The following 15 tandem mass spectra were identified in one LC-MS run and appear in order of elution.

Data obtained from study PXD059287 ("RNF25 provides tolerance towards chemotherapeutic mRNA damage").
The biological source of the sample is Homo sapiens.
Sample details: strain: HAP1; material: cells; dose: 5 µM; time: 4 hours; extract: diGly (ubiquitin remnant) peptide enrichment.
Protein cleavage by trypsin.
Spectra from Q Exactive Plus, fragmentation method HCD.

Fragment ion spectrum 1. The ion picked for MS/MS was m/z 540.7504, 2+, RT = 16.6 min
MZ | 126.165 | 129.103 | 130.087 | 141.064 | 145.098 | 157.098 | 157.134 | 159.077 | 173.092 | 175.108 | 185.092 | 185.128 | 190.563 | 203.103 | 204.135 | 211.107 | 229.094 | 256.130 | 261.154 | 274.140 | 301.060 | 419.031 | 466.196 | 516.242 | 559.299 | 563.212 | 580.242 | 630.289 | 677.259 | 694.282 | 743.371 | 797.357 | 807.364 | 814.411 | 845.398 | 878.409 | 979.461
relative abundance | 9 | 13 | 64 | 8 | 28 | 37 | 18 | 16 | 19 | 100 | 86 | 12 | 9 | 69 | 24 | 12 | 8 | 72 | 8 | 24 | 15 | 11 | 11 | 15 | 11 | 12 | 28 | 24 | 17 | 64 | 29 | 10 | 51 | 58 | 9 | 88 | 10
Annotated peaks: 204.14: y2 +GK, 466.20: y4 +M(+15.99)D, 580.24: y5 +N, 694.28: y6 +N, 807.36: y7 +L, 878.41: y8 +A, 979.46: y9 +T, 203.10: b2 +TT, 274.14: b3 +A, 129.10: y1-H2O, 130.09: y1-NH3, 516.24: y5-CH4SO, 563.21: y5-NH3, 630.29: y6-CH4SO, 677.26: y6-NH3, 743.37: y7-CH4SO, 814.41: y8-CH4SO, 185.09: b2-H2O, 256.13: b3-H2O, 175.11: a2, 145.10: int(TA-CO), 157.13: int(AL-CO), 173.09: int(TA), 185.13: int(AL), 229.09: int(NN)
Assignment: TTALNNM(+15.99)DGK
Certainty: 90%
Theoretical neutral mass: 1079.4917 Da; Matched intensity: 86%; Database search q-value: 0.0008

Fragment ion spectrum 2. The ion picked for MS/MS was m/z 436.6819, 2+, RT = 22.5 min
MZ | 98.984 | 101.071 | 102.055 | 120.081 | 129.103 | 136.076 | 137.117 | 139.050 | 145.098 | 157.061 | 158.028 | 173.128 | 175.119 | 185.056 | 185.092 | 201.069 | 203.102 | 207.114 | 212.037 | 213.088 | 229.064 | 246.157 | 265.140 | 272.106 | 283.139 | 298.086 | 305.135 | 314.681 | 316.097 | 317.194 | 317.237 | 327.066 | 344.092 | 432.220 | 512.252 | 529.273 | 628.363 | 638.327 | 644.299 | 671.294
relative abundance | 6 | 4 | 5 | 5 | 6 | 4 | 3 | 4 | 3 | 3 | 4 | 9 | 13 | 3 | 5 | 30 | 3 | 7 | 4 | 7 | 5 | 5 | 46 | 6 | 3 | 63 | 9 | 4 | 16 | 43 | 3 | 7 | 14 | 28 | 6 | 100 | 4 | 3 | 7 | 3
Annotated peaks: 175.12: y1 +R, 246.16: y2 +A, 317.19: y3 +A, 432.22: y4 +D, 529.27: y5 +P, 265.14: y5 2+, 644.30: y6 +D, 344.09: b2 +C[+125.0477]D, 512.25: y5-NH3, 201.07: a1, 316.10: a2, 185.09: int(DP-CO), 213.09: int(DP)
Assignment: C[+125.0477]DPDAAR
Certainty: 90%

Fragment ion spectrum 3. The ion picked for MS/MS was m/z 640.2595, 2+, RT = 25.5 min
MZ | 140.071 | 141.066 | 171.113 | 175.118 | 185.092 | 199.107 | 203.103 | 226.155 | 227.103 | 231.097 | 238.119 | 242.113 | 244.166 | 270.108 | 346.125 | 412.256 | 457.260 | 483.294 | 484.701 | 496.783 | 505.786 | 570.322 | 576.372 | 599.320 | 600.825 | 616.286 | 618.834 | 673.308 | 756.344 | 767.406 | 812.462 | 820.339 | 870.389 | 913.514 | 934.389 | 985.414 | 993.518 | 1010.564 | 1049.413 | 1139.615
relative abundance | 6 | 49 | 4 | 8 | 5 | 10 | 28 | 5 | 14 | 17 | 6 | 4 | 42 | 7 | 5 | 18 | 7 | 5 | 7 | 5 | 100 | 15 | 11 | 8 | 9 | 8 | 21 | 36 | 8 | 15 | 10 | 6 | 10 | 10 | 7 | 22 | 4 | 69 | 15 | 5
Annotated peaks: 175.12: y1 +R, 616.29: y5, 673.31: y6 +G, 820.34: y7 +M[+15.9949], 934.39: y8 +N, 1049.41: y9 +D, 231.10: b2 +TE, 346.13: b3 +D, 756.34: y7-CH4SO, 870.39: y8-CH4SO, 985.41: y9-CH4SO, 203.10: a2
Assignment: TEDNM[+15.9949]GGC[+125.0477]GVR
Certainty: 90%

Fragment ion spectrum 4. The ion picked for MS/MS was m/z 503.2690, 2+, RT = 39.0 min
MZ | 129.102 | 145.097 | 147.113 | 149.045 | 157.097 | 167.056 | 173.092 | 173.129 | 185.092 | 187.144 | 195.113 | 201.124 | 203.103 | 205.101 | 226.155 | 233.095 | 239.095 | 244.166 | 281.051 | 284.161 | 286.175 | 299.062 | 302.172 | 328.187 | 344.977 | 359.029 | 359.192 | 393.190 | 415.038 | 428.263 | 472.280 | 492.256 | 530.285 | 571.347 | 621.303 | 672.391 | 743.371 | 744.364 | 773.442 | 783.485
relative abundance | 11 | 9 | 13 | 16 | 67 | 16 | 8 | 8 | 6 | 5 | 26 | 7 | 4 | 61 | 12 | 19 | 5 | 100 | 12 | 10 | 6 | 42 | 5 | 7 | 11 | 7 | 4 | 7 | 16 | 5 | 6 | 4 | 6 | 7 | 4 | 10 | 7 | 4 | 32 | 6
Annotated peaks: 147.11: y1 +K, 244.17: y2 +P, 359.19: y3 +D, 472.28: y4 +L, 571.35: y5 +V, 286.18: y5 2+, 672.39: y6 +T, 773.44: y7 +T, 233.10: b2 +TM, 129.10: y1-H2O, 226.16: y2-H2O, 328.19: y6-NH3 2+, 744.36: b7-H2O, 205.10: a2, 173.13: int(TV-CO), 185.09: int(TT-H2O), 201.12: int(TV), 203.10: int(TT), 284.16: int(TTV-H2O), 302.17: int(TTV)
Assignment: TMTTVLDPK
Certainty: 99%
Theoretical neutral mass: 1004.5212 Da; Matched intensity: 54%; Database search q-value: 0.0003

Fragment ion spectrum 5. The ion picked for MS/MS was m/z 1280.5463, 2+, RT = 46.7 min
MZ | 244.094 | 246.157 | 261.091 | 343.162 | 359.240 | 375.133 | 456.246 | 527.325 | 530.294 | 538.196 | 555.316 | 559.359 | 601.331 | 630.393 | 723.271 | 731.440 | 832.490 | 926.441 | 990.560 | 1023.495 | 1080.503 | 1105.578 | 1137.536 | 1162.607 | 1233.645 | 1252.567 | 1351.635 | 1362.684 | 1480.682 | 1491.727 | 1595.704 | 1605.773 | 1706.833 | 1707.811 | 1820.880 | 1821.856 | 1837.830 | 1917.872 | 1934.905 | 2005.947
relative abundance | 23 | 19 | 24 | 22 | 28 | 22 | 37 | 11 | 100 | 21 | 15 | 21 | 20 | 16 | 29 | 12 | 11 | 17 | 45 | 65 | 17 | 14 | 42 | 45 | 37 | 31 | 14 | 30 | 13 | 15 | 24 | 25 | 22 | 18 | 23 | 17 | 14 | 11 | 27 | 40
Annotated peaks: 530.29: y6, 601.33: y7 +A, 926.44: y9 +PC[+125.0477], 1023.50: y10 +P, 1137.54: y12 +GG, 1252.57: y13 +D, 1351.64: y14 +V, 1480.68: y15 +E, 1595.70: y16 +D, 1837.83: y17 +K[+114.0429], 261.09: b2 +[+42.0106]-AM[+15.9949], 375.13: b3 +N, 538.20: b4 +Y, 723.27: b6 +NA
Assignment: [+42.0106]-AM[+15.9949]NYNAK[+114.0429]DEVDGGPPC[+125.0477]APGGTAK
Certainty: 90%

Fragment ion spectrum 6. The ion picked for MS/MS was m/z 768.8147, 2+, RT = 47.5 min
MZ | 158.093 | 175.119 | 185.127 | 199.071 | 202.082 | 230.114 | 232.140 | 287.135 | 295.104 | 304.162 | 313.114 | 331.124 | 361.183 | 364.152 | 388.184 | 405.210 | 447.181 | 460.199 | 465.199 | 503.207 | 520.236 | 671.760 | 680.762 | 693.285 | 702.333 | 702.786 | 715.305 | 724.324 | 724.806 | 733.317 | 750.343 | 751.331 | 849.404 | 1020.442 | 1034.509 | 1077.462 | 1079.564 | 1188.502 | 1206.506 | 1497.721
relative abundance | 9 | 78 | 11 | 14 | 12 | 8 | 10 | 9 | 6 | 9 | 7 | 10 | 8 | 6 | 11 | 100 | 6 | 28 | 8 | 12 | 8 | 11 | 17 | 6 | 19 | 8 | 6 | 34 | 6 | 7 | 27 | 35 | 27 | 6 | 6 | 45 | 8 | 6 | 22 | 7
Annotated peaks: 175.12: y1 +R, 232.14: y2 +G, 460.20: y3 +C[+125.0477], 702.33: y4 +K[+114.0429], 849.40: y5 +F, 1077.46: y6 +C[+125.0477], 1206.51: y7 +E, 331.12: b3 +[+42.0106]-SSN, 158.09: y1-NH3, 1188.50: y7-H2O, 199.07: b2-H2O, 313.11: b3-H2O, 202.08: int(SN)
Assignment: [+42.0106]-SSNEC[+125.0477]FK[+114.0429]C[+125.0477]GR
Certainty: 90%

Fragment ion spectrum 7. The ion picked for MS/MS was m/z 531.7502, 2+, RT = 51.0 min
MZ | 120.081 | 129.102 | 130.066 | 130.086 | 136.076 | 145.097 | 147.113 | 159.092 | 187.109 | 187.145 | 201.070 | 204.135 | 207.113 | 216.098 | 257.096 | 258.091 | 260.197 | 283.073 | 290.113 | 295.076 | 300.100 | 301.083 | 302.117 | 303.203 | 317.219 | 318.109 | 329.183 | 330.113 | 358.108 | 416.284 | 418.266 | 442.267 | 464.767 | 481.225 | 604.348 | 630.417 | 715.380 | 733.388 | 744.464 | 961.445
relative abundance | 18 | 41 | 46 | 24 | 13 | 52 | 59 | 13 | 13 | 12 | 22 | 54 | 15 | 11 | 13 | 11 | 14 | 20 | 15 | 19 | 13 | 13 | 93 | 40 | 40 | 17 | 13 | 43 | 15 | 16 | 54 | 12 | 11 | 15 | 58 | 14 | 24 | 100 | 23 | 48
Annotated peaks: 147.11: y1 +K, 260.20: y2 +L, 317.22: y3 +G, 418.27: y4 +T, 604.35: y5 +W, 733.39: y6 +E, 961.45: y7 +C[+125.0477], 481.23: y7 2+, 330.11: b2 +TC[+125.0477], 129.10: y1-H2O, 130.09: y1-NH3, 715.38: y6-H2O, 302.12: a2, 358.11: int(C[+125.0477]E), 159.09: immonium W
Assignment: TC[+125.0477]EWTGLK
Certainty: 90%

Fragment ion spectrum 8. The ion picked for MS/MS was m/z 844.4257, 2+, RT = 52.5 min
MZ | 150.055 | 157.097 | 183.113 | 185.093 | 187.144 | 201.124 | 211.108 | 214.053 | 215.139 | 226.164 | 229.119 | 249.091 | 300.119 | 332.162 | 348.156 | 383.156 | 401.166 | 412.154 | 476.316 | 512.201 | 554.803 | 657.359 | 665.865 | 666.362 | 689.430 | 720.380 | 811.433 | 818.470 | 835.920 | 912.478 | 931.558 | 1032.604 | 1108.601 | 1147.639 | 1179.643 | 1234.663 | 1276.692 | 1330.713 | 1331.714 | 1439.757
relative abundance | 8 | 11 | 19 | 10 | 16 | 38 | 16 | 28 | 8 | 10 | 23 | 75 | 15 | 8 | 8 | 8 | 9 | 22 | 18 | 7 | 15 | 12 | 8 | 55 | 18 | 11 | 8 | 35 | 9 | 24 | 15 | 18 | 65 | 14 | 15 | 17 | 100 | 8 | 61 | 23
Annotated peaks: 811.43: y7, 912.48: y8 +T, 1108.60: y10 +PV, 554.80: y10 2+, 1179.64: y11 +A, 1276.69: y12 +P, 1439.76: y13 +Y, 720.38: y13 2+, 249.09: b2 +TM(+15.99), 412.15: b3 +Y, 185.09: b2-CH4SO, 348.16: b3-CH4SO, 183.11: int(VT-H2O), 201.12: int(VT), 332.16: int(YPA)
Assignment: TM(+15.99)YPAPVTSSVYLSR
Certainty: 90%
Theoretical neutral mass: 1686.8287 Da; Matched intensity: 50%; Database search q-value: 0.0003

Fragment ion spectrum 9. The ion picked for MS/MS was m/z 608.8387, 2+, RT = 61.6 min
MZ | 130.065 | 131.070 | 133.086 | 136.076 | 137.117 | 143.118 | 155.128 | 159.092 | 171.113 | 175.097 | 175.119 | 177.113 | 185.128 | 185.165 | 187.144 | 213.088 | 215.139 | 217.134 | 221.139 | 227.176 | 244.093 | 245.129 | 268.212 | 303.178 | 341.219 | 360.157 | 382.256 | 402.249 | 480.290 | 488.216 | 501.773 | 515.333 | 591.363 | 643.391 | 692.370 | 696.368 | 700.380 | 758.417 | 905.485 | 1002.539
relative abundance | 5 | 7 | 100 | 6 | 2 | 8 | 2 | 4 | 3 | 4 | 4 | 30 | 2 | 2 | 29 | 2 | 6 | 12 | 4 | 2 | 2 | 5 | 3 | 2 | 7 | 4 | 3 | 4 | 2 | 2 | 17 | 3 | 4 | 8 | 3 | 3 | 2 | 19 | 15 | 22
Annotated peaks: 175.12: y1 +R, 303.18: y2 +Q, 402.25: y3 +V, 515.33: y4 +L, 643.39: y5 +Q, 758.42: y6 +D, 905.49: y7 +F, 1002.54: y8 +P, 501.77: y8 2+, 215.14: b2 +TL, 187.14: a2, 341.22: int(QLV), 360.16: int(PFD), 488.22: int(PFDQ)
Assignment: TLPFDQLVQR
Certainty: 99%
Theoretical neutral mass: 1215.6612 Da; Matched intensity: 39%; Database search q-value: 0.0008

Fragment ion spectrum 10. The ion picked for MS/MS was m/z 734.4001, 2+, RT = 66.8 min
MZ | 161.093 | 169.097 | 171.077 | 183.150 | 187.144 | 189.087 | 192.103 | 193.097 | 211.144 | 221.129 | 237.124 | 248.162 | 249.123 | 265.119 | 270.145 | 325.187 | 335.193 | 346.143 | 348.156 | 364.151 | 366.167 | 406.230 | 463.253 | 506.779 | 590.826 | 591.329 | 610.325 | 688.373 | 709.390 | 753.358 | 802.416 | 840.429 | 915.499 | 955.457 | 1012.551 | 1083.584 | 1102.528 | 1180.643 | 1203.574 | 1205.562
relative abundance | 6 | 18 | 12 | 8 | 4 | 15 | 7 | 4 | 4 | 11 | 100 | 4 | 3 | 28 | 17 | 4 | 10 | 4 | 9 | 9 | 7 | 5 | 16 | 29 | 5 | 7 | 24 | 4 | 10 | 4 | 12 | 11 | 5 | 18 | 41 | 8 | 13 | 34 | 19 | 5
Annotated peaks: 688.37: y5, 802.42: y6 +N, 915.50: y7 +L, 1012.55: y8 +P, 506.78: y8 2+, 1083.58: y9 +A, 1180.64: y10 +P, 590.83: y10 2+, 189.09: b2 +TS, 171.08: b2-H2O, 270.15: b3-H2O, 161.09: a2, 325.19: int(PLN), 753.36: int(PLNSC[+125.0477]L), 591.33: y10 2+ 13C
Assignment: TSVPAPLNSC[+125.0477]LLK
Certainty: 90%
Likely co-fragmented peptide: TYTFDMVFGASTK [z=2] - 248.16: y2, 265.12: b2, 335.19: y3, 366.17: b3, 406.23: y4, 463.25: y5, 610.33: y6, 709.39: y7, 840.43: y8, 955.46: y9, 1102.53: y10, 1203.57: y11

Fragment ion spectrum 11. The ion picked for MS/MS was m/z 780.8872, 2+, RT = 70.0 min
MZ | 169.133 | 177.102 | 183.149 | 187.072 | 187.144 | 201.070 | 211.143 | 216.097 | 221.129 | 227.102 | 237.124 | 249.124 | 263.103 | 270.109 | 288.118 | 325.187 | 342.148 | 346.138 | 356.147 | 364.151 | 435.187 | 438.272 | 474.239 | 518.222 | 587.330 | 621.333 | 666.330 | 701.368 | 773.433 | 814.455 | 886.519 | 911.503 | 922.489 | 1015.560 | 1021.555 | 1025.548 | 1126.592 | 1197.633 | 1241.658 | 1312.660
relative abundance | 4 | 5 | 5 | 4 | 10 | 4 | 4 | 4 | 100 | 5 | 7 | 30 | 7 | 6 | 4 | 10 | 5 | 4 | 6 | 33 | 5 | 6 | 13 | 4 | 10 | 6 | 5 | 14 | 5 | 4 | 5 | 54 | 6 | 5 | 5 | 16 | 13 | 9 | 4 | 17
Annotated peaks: 474.24: y3 +C[+125.0477]VK, 701.37: y5 +NL, 814.46: y6 +L, 911.50: y7 +P, 1025.55: y8 +N, 1126.59: y9 +T, 1197.63: y10 +A, 1312.66: y11 +D, 249.12: b2 +TF, 364.15: b3 +D, 435.19: b4 +A, 346.14: b3-H2O, 518.22: b5-H2O, 221.13: a2, 183.15: int(PL-CO), 187.07: int(DA), 211.14: int(PL), 216.10: int(TN), 263.10: int(FD), 270.11: int(DAT-H2O), 288.12: int(DAT), 325.19: int(NPL), 342.15: int(LC[+125.0477]), 438.27: int(PLNL), 666.33: int(PLNLC[+125.0477])
Assignment: TFDATNPLNLC[+125.0477]VK
Certainty: 90%

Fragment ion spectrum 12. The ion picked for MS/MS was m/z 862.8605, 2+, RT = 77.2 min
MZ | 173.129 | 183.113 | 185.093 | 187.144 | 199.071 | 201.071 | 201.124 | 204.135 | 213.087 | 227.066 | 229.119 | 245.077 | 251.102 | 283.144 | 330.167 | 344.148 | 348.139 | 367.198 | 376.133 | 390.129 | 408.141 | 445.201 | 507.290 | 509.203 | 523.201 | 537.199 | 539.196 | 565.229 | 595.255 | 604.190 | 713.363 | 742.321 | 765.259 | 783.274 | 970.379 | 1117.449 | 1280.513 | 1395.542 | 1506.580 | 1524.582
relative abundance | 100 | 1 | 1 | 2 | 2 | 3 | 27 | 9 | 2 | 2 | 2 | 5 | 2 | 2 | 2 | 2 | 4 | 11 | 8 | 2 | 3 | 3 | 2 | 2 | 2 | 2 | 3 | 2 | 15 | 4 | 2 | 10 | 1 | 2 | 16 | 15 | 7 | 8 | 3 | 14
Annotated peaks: 204.14: y2 +GK, 367.20: y3 +Y, 595.26: y4 +C[+125.0477], 742.32: y5 +F, 970.38: y6 +C[+125.0477], 1117.45: y7 +F, 1280.51: y8 +Y, 1395.54: y9 +D, 1524.58: y10 +E, 201.12: b2 +TV, 330.17: b3 +E, 1506.58: y10-H2O, 183.11: b2-H2O, 173.13: a2, 227.07: int(ED-H2O), 229.12: int(VE), 245.08: int(ED), 344.15: int(VED), 348.14: int(FC[+125.0477]-CO), 376.13: int(FC[+125.0477]), 390.13: int(EDY-H2O), 408.14: int(EDY), 523.20: int(FC[+125.0477]F), 539.20: int(YFC[+125.0477]), 604.19: int(C[+125.0477]FC[+125.0477])
Assignment: TVEDYFC[+125.0477]FC[+125.0477]YGK
Certainty: 90%

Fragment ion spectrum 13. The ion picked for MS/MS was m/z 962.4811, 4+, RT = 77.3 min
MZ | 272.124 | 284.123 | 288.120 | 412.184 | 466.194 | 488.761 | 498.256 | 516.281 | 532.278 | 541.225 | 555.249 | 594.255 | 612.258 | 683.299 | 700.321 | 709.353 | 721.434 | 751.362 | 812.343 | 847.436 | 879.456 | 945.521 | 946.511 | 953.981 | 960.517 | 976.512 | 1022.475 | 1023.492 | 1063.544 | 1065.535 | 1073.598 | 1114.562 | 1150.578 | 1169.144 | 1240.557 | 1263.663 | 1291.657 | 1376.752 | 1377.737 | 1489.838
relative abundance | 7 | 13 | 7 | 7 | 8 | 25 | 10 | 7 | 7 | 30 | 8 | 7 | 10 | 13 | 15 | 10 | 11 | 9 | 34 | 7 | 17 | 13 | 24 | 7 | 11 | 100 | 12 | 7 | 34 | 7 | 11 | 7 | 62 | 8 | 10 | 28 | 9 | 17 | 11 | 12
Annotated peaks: 709.35: y5, 879.46: y7 +GL, 976.51: y8 +P, 488.76: y8 2+, 1063.54: y9 +S, 532.28: y9 2+, 1150.58: y10 +S, 1263.66: y11 +L, 1376.75: y12 +L, 1489.84: y13 +L, 272.12: b3 +EAA, 555.25: b6 +PDA, 612.26: b7 +G, 683.30: b8 +A, 812.34: b9 +E, 1022.48: b11 +PI, 466.19: b5-H2O, 594.26: b7-H2O, 284.12: int(APD), 288.12: int(TAD), 412.18: int(PDAGA), 498.26: int(PITAD), 516.28: int(SSK(+114.04)V), 541.23: int(PDAGAE)
Assignment: EAAPDAGAEPITADSDPAYSSK(+114.04)VLLLSSPGLEELYR
Certainty: 90%
Theoretical neutral mass: 3845.8847 Da; Matched intensity: 75%; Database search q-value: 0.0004

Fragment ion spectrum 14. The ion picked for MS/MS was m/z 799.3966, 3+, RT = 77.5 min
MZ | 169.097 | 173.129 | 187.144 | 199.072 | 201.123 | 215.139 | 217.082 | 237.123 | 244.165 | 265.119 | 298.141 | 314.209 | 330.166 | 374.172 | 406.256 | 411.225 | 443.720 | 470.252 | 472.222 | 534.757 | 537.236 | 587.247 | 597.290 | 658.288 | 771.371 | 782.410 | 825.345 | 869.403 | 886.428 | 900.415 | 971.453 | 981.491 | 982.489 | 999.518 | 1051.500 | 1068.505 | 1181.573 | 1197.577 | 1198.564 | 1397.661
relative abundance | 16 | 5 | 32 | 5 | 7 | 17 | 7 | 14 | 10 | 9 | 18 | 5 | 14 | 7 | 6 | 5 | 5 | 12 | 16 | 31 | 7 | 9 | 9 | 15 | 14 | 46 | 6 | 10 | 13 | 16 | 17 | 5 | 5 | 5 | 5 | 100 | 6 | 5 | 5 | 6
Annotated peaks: 244.17: y2 +PK, 472.22: y3 +C[+125.0477], 587.25: y4 +D, 658.29: y5 +A, 771.37: y6 +L, 900.42: y7 +E, 971.45: y8 +A, 1068.51: y9 +P, 534.76: y9 2+, 1397.66: y12 +SEI, 215.14: b2 +TL, 330.17: b3 +D, 886.43: b8, 999.52: b9 +L, 869.40: b8-NH3, 982.49: b9-NH3, 1197.58: b11-H2O, 1198.56: b11-NH3, 187.14: a2, 169.10: int(PA), 173.13: int(LS-CO), 199.07: int(SE-H2O), 201.12: int(LS), 217.08: int(SE), 298.14: int(PAE), 411.23: int(EIPA), 597.29: int(PAELAD)
Assignment: TLDLSNNQLSEIPAELADC[+125.0477]PK
Certainty: 90%

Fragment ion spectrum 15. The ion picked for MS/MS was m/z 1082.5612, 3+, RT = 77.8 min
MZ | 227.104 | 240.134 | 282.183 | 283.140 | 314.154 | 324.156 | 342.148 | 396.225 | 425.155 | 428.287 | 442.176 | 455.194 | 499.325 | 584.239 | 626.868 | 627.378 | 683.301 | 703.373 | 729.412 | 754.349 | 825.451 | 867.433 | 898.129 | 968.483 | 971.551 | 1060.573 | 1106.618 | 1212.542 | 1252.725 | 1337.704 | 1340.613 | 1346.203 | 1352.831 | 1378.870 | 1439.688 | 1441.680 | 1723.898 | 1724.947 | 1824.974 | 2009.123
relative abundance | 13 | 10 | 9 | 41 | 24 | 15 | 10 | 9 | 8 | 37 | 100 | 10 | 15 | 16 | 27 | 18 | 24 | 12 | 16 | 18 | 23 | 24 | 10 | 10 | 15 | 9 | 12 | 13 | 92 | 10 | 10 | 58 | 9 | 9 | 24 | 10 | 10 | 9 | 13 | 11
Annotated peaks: 428.29: y4, 499.33: y5 +A, 729.41: y7 +TE, 971.55: y8 +K[+114.0429], 1252.73: y11 +PAL, 626.87: y11 2+, 1824.97: y16, 1346.20: y24 2+, 442.18: b3 +NVC[+125.0477], 1337.70: y24-NH3 2+, 425.16: b3-NH3, 227.10: int(PE), 282.18: int(PAL), 314.15: int(C[+125.0477]L-CO), 324.16: int(PPE), 342.15: int(C[+125.0477]L), 396.23: int(QVPA), 455.19: int(PPEM), 584.24: int(PPEME)
Assignment: NVC[+125.0477]LPPEMEVALTEDQVPALK[+114.0429]TEAPLAK
Certainty: 90%